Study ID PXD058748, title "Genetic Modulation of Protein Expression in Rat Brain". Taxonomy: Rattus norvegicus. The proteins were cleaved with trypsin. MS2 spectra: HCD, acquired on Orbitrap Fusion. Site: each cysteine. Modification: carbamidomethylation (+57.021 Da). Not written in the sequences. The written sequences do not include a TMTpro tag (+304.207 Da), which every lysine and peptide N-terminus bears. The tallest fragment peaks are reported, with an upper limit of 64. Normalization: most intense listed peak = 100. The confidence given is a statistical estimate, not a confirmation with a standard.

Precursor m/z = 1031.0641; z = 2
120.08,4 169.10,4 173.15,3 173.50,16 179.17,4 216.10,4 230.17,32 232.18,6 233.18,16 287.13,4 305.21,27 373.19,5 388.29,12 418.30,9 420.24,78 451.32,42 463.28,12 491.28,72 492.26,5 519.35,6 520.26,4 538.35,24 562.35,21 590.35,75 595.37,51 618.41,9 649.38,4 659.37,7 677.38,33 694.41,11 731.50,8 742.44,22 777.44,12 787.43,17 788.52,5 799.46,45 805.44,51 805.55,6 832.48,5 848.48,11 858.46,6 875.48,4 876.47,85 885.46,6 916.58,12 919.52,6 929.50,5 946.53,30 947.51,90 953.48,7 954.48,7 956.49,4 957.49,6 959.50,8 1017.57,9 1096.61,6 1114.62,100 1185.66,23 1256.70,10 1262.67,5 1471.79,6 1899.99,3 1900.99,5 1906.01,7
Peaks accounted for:
451.32  y1 +K
538.35  y2 +S
595.37  y3 +G
742.44  y4 +F
799.46  y5 +G
946.53  y6 +F
1017.57  y7 +A
1114.62  y8 +P
1185.66  y9 +A
1256.70  y10 +A
1471.79  y12 +SQ
420.24  b1 +D
491.28  b2 +A
590.35  b3 +V
677.38  b4 +S
805.44  b5 +Q
876.47  b6 +A
947.51  b7 +A
1262.67  b10 +PAF
1096.61  y8-H2O
659.37  b4-H2O
787.43  b5-H2O
858.46  b6-H2O
929.50  b7-H2O
463.28  a2
562.35  a3
649.38  a4
777.44  a5
848.48  a6
919.52  a7
169.10  int. AP
216.10  int. SQ
287.13  int. SQA
373.19  int. PAFG
520.26  int. PAFGF
120.08  imm F
305.21  tag ion
Proposed sequence: DAVSQAAPAFGFGSK, secure
Modifications: only the fixed ones
Precursor error: -2.5 ppm
Explained intensity: 82%
Bond coverage: 14 of 14
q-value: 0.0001
Stretches of unproven order: none